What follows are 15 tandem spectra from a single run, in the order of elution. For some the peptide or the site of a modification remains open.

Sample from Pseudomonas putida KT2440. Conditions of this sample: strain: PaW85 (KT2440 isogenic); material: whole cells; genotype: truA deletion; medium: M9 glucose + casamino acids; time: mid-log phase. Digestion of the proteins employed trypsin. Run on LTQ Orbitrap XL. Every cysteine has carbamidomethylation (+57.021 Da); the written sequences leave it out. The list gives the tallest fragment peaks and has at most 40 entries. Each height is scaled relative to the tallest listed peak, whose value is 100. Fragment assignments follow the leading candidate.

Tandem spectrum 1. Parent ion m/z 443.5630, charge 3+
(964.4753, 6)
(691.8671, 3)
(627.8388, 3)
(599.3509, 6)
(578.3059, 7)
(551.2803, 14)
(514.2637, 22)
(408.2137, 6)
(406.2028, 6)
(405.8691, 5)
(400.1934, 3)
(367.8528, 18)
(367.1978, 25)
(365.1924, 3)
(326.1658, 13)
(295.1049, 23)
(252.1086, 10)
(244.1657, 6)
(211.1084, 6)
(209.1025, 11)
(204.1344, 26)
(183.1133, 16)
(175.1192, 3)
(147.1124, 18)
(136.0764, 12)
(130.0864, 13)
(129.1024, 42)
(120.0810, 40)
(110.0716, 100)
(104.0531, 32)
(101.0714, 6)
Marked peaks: 110.0716 [imm. H] | 129.1024 [y1-H2O] | 120.0810 [imm. F] | 204.1344 [y2] | 367.1978 [y3] | 514.2637 [y4] | 147.1124 [y1] | 367.8528 [y9+++] | 551.2803 [y9++] | 326.1658 [y5++] | 130.0864 [y1-NH3] | 136.0764 [imm. Y] | 209.1025 [HA internal] | 252.1086 [NH internal] | 211.1084 [b2-NH3] | 408.2137 [b7++] | 406.2028 [y10+++ iso1] | 405.8691 [y10+++] | 365.1924 [b3]
Hits:
- LNHALEHFYGK, probability 0.99
Molecular formula: C62H89N17O16 | Precursor error: -0.1 ppm | Cleavages seen: 8 of 10 | Order taken from the database: A4-E6

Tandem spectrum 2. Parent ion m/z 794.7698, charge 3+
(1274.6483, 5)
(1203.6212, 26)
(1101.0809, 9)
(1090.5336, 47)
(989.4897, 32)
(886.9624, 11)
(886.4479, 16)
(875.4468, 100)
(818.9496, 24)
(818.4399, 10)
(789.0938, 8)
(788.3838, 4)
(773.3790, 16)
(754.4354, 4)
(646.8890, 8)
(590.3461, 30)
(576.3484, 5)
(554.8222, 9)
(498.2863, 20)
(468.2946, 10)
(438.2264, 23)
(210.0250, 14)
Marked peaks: 875.4468 [y8] | 1090.5336 [y10] | 989.4897 [y9] | 590.3461 [b11++] | 1203.6212 [y11] | 438.2264 [y8++] | 498.2863 [b9++] | 468.2946 [b4] | 554.8222 [b10++] | 789.0938 [prec-NH3+++] | 646.8890 [b12++] | 1274.6483 [y12] | 754.4354 [b14++]
Hits:
- RTPLKANVDLALTNPETSSVQK, probability 0.90
Molecular formula: C102H176N30O35 | Precursor error: -1.6 ppm | Cleavages seen: 7 of 21 | Order taken from the database: R1-L4, K5-D9, P15-K22

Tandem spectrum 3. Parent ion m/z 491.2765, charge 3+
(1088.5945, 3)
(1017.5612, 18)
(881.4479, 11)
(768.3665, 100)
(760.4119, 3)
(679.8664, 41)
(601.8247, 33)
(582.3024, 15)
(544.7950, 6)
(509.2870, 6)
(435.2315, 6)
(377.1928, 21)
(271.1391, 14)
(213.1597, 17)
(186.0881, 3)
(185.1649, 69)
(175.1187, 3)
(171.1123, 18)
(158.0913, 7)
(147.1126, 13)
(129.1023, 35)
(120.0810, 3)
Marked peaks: 679.8664 [y13++] | 129.1023 [y1-H2O] | 601.8247 [y11++] | 1017.5612 [y9] | 171.1123 [b2] | 271.1391 [GVN internal] | 147.1126 [y1] | 509.2870 [y9++] | 544.7950 [y10++] | 1088.5945 [y10] | 760.4119 [y6]
Hits:
- IGVNAGSLEKDLQK, probability 0.99
Molecular formula: C63H110N18O22 | Precursor error: +2.3 ppm | Cleavages seen: 7 of 13 | Order taken from the database: G6-L8, E9-Q13
Likely interfering peptide: VLGEFPYR, 2+, precursor 490.76. Ions: 175.1187 [y1] | 213.1597 [b2] | 435.2315 [y3] | 582.3024 [y4] | 768.3665 [y6] | 881.4479 [y7]

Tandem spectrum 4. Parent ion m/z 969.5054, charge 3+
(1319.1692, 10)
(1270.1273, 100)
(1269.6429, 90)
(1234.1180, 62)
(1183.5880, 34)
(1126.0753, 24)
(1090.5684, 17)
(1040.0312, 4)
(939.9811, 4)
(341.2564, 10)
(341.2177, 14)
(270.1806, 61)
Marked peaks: 1269.6429 [y23++] | 1234.1180 [y22++] | 270.1806 [b3] | 1183.5880 [y21++] | 1126.0753 [y20++] | 1090.5684 [y19++] | 341.2177 [GLVA internal] | 1319.1692 [y24++] | 939.9811 [y16++] | 1040.0312 [y18++]
Hits:
- VGLVATDATTVAYVEGRPYAPKGEQWK, probability 0.90
Molecular formula: C132H204N34O40 | Precursor error: -1.0 ppm | Cleavages seen: 8 of 26 | Order taken from the database: V1-L3, T10-V11, A12-K27

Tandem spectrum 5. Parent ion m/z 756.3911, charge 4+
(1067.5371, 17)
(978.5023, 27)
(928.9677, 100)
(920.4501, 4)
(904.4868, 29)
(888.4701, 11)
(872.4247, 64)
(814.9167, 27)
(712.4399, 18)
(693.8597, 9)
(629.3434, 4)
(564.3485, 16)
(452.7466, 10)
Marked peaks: 928.9677 [y17++] | 872.4247 [y16++] | 904.4868 [b8] | 814.9167 [y15++] | 978.5023 [y18++] | 564.3485 [b5] | 452.7466 [b8++] | 693.8597 [y13++] | 629.3434 [y12++] | 920.4501 [y17-NH3++]
Hits:
- VLHTLPQDYVIDNQEGVREPLGMSGVR, probability 0.90
Molecular formula: C131H212N38O42S | Precursor error: +0.4 ppm | Cleavages seen: 8 of 26 | Order taken from the database: V1-L5, P6-D8, N13-Q14, G16-R27

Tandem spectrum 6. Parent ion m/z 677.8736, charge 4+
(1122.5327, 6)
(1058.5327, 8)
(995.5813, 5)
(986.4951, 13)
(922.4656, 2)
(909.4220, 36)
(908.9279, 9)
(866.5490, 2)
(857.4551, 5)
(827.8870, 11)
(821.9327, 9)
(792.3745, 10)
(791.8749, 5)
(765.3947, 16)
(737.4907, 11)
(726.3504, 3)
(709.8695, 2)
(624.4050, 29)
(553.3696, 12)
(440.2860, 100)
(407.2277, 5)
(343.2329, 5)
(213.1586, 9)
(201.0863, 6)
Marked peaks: 440.2860 [y4] | 624.4050 [y6] | 765.3947 [b14++] | 986.4951 [b18++] | 553.3696 [y5] | 737.4907 [y7] | 821.9327 [b15++] | 1058.5327 [b10] | 201.0863 [EA internal] | 995.5813 [y9] | 343.2329 [y3] | 857.4551 [b16++]
Hits:
- GKTLDEAETIKNTQLAEELALPPVK, probability 0.90
Molecular formula: C119H202N30O41 | Precursor error: +0.3 ppm | Cleavages seen: 9 of 24 | Order taken from the database: G1-I10, K11-Q14, P23-K25

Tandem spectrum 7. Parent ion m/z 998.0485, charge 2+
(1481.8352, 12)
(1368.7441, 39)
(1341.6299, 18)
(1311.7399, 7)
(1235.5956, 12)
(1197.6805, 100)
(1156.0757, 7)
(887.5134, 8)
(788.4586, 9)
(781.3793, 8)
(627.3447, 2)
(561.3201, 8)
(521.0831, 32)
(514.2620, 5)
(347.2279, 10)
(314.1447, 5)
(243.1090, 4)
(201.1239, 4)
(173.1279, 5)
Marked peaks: 1197.6805 [y12] | 1368.7441 [y14] | 1481.8352 [y15] | 347.2279 [y3] | 788.4586 [y7] | 561.3201 [y5] | 887.5134 [y8] | 781.3793 [b8-NH3] | 1311.7399 [y13] | 314.1447 [ANQ internal] | 173.1279 [a2] | 514.2620 [b5] | 201.1239 [b2] | 243.1090 [NQ internal] | 627.3447 [b6]
Hits:
- TVANQLGNPGGVVNIDVSLK, probability 0.90
Molecular formula: C86H147N25O29 | Precursor error: +1.4 ppm | Cleavages seen: 9 of 19 | Order taken from the database: T1-V2, A3-Q5, P9-V12, N14-I15, D16-V17, S18-K20

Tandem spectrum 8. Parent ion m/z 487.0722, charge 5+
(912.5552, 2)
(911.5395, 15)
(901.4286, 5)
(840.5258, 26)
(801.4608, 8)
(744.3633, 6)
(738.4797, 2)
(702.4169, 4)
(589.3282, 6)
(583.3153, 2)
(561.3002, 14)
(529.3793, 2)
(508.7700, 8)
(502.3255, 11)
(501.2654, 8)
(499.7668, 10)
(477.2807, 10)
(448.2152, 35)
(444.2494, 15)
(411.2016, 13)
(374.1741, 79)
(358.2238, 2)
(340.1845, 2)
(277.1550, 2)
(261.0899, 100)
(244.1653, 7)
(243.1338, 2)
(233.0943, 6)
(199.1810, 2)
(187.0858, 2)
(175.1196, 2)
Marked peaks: 911.5395 [b8-H2O] | 444.2494 [y8++] | 499.7668 [y9-H2O++] | 508.7700 [y9++] | 801.4608 [b7] | 175.1196 [y1] | 529.3793 [y4] | 358.2238 [y6++]
Hits:
- LRFEALAKPELFEGDADLKIR, probability 0.90
Molecular formula: C111H179N29O32 | Precursor error: -1.0 ppm | Cleavages seen: 6 of 20 | Order taken from the database: L1-A7, K8-F12, G14-D15, A16-D17, L18-I20

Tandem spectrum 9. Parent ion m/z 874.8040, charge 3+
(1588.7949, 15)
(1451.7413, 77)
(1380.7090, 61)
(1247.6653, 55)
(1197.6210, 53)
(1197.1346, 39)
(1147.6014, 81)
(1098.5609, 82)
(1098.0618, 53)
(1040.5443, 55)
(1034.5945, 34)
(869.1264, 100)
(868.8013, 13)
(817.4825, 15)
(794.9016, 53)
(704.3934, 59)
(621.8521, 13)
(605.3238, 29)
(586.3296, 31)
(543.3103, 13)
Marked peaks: 869.1264 [prec-NH3+++] | 1098.5609 [y20++ iso1] | 1147.6014 [y21++] | 1451.7413 [y13] | 1380.7090 [y12] | 704.3934 [y6] | 1247.6653 [y23++] | 1040.5443 [y19++] | 794.9016 [y14++] | 1098.0618 [y20++] | 1197.1346 [y22++] | 1034.5945 [b10] | 586.3296 [b11++] | 605.3238 [y5] | 1588.7949 [y14] | 817.4825 [y7] | 868.8013 [prec-H2O+++] | 543.3103 [b5] | 621.8521 [b12++]
Hits:
- KTVVDGIAHIHASFNNTIVTITDR, probability 0.90
Molecular formula: C115H188N34O36 | Precursor error: -0.9 ppm | Cleavages seen: 11 of 23 | Order taken from the database: G6-I10, S13-T17, T20-R24

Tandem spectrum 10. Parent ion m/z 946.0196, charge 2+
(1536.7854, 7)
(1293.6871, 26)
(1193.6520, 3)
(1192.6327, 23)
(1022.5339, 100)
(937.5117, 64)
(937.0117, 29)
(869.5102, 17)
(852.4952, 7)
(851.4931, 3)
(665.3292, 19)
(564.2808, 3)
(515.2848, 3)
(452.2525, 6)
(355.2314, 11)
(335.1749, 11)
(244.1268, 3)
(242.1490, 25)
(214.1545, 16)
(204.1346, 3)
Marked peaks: 1022.5339 [y9] | 937.5117 [prec-NH3++] | 937.0117 [prec-H2O++] | 1293.6871 [y12] | 242.1490 [b2] | 1192.6327 [y11] | 665.3292 [y6] | 869.5102 [b8] | 214.1545 [a2] | 355.2314 [b3] | 335.1749 [y3] | 452.2525 [b4-H2O] | 851.4931 [b8-H2O] | 564.2808 [y5] | 204.1346 [y2] | 244.1268 [DK internal]
Hits:
- QLIDKTGIPFITTQMGK, probability 0.99
Molecular formula: C85H143N21O25S | Precursor error: -2.0 ppm | Cleavages seen: 9 of 16 | Order taken from the database: Q1-L2, D4-K5, G7-I8, P9-I11, T13-Q14, G16-K17

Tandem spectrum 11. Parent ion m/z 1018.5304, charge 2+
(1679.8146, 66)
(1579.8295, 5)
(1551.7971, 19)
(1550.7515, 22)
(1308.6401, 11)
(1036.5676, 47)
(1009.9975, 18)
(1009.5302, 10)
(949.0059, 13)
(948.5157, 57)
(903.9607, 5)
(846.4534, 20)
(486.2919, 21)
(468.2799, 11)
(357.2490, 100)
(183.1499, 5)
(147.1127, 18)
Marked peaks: 357.2490 [y3] | 1679.8146 [b14] | 486.2919 [y4] | 147.1127 [y1] | 468.2799 [y4-H2O] | 1308.6401 [b11] | 1009.5302 [prec-H2O++]
Hits:
- LFREIMSSCLALEEPLK, probability 0.90
Molecular formula: C90H150N22O27S2 | Precursor error: -1.0 ppm | Cleavages seen: 4 of 16 | Order taken from the database: L1-A11, L12-E13, P15-L16

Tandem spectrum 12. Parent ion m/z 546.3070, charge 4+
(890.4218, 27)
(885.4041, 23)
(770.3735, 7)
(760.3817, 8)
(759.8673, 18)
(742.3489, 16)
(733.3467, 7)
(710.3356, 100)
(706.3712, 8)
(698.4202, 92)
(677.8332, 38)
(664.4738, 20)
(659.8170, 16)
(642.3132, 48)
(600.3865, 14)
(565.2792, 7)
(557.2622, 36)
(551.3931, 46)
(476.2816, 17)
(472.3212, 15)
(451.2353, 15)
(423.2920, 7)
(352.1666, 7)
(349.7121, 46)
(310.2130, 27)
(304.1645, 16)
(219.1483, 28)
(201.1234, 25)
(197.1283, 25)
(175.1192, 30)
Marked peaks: 710.3356 [y11++] | 551.3931 [b5] | 175.1192 [y1] | 890.4218 [y6] | 310.2130 [LPV internal] | 664.4738 [b6] | 759.8673 [y12++] | 659.8170 [y10++] | 565.2792 [y8-NH3++]
Hits:
- KLPVILVTGDQKDDWWLR, probability 0.90
Molecular formula: C102H160N26O27 | Precursor error: +2.0 ppm | Cleavages seen: 6 of 17 | Order taken from the database: K1-I5, G9-K12, D13-L17

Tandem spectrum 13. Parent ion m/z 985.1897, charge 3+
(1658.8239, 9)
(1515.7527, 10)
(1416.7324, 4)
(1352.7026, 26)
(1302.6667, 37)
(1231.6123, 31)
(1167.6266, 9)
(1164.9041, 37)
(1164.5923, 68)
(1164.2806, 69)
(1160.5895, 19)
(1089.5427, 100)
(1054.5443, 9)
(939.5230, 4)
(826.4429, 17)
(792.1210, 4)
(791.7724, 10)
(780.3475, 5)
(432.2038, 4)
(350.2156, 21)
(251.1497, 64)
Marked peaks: 1089.5427 [y9] | 251.1497 [b2] | 1302.6667 [y12] | 1231.6123 [y11] | 350.2156 [b3] | 1160.5895 [y10] | 826.4429 [b7] | 1054.5443 [b9] | 1167.6266 [b10] | 1658.8239 [y15] | 780.3475 [y6] | 432.2038 [y3] | 939.5230 [b8]
Hits:
- LHVETFVLDLKQDLAAAPVLQGYPCR, probability 0.99
Molecular formula: C134H213N35O38S | Precursor error: -2.0 ppm | Cleavages seen: 13 of 25 | Order taken from the database: L1-H2, E4-V7, Q12-L14, P18-L20, Q21-Y23, P24-R26

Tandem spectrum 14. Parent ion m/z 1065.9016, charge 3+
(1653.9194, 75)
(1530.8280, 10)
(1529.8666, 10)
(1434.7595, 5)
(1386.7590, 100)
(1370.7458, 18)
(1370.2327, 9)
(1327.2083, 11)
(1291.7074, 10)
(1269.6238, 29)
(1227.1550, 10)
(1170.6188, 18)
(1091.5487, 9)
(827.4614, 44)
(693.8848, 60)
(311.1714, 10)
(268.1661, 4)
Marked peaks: 1386.7590 [y12] | 1653.9194 [y15] | 693.8848 [y12++] | 827.4614 [y15++] | 1370.7458 [y25++ iso1] | 1170.6188 [y21++] | 1227.1550 [y22++] | 311.1714 [b3-H2O] | 1370.2327 [y25++] | 268.1661 [PAV internal]
Hits:
- VTQQSAQLTQQSLEPAVPVVNKLLEDMTK, probability 0.60

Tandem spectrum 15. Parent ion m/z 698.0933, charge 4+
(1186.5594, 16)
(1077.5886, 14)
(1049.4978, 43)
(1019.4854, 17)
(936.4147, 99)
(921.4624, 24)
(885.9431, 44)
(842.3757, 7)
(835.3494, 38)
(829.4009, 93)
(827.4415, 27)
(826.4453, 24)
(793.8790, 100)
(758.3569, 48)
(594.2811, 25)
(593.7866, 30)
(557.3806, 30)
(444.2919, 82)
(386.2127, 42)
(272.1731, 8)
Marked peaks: 793.8790 [y14++] | 936.4147 [y8] | 829.4009 [y15++] | 758.3569 [y13++] | 885.9431 [y16++] | 1049.4978 [y9] | 386.2127 [y3] | 835.3494 [b7] | 593.7866 [y10++] | 921.4624 [y17++] | 1019.4854 [b9] | 1186.5594 [y10] | 272.1731 [y2]
Hits:
- WDSLGEFLALAASLEHLGNTYDNPR, probability 0.90
Molecular formula: C125H185N33O40 | Precursor error: -0.6 ppm | Cleavages seen: 11 of 24 | Order taken from the database: W1-F7, S13-E15, G18-D22, P24-R25